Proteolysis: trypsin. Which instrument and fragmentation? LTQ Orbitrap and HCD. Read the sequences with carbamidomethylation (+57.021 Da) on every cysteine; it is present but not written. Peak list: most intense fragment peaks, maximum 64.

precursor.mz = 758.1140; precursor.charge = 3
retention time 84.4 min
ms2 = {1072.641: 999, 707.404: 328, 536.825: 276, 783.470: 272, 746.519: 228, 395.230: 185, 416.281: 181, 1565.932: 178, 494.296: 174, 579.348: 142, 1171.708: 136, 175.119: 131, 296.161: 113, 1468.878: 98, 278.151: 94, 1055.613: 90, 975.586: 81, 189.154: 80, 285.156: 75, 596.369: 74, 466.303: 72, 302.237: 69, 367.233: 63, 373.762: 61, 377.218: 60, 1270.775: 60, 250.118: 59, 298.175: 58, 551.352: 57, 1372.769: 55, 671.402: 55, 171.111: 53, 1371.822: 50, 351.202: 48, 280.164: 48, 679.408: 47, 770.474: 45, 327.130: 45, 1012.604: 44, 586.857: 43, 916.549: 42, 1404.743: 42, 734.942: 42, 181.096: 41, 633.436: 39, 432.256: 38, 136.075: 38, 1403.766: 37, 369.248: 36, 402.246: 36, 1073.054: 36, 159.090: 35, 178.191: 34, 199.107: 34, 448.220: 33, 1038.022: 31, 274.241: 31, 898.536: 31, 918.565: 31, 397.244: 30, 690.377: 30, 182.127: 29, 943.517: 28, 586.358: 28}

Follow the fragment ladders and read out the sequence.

The 3+ precursor at m/z 758.1140 corresponds to a neutral mass of 2271.320 Da.

y series, C-terminal end first, starting from the mass of water plus a proton (19.018):
y1 175.119: +156.101 = R
y3 402.246: +227.127 = tentatively A + R, or L/I + N, or Q + V, order unknown
y 633.436: +231.190 = an unresolved gap
y 746.519: +113.083 = L/I
y 918.565: +172.046 = tentatively D + G, order unknown
y 975.586: +57.021 = G
y 1072.641: +97.055 = P
y 1171.708: +99.067 = V
y 1270.775: +99.067 = V
y 1371.822: +101.047 = T
y 1468.878: +97.056 = P
y 1565.932: +97.054 = P
The whole peptide (MH+) lies 706.40 above the last y ion, matching an unresolved gap

From the N-terminus, the b series, with one proton (1.007) as its origin:
b 189.154: +188.147 = an unresolved gap
b 302.237: +113.083 = L/I
b 416.281: +114.044 = N
b 579.348: +163.067 = Y
b 707.404: +128.056 = Q

That gives <gap 188.147>LNYQPPTVVPG<gap 172.046>L<gap 231.190><gap 227.127>R; these steps do not settle the rest. Mass does not tell L from I, so L stands for either.

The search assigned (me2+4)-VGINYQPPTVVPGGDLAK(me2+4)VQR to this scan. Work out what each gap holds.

(me2+4)-VG accounts for the 188.147 gap (calc. 188.146).
GD accounts for the 172.046 gap (calc. 172.048).
AK(me2+4) accounts for the 231.190 gap (calc. 231.188).
VQ accounts for the 227.127 gap (calc. 227.127).
Peptide mass: 2271.319 Da (calculated).

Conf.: 90%
Annotated peaks: 175.12 [y1] | 402.25 [y3] | 633.44 [y5] | 746.52 [y6] | 373.76 [y6++] | 918.57 [y8] | 975.59 [y9] | 1072.64 [y10] | 536.83 [y10++] | 1171.71 [y11] | 586.36 [y11++] | 1270.78 [y12] | 1371.82 [y13] | 1468.88 [y14] | 734.94 [y14++] | 1565.93 [y15] | 783.47 [y15++] | 189.15 [b2] | 302.24 [b3] | 416.28 [b4] | 579.35 [b5] | 707.40 [b6] | 1055.61 [y10-NH3] | 690.38 [b6-NH3] | 274.24 [a3] | 551.35 [a5] | 679.41 [a6] | 171.11 [internal GI] | 181.10 [internal PT-H2O] | 199.11 [internal PT] | 278.15 [internal PPT-H2O] | 280.16 [internal PTV-H2O] | 285.16 [internal GIN] | 296.16 [internal PPT] | 298.18 [internal PTV] | 327.13 [internal PGGD] | 395.23 [internal PPTV] | 397.24 [internal PTVV] | 448.22 [internal GINY] | 494.30 [internal PPTVV] | 136.08 [imm. Y]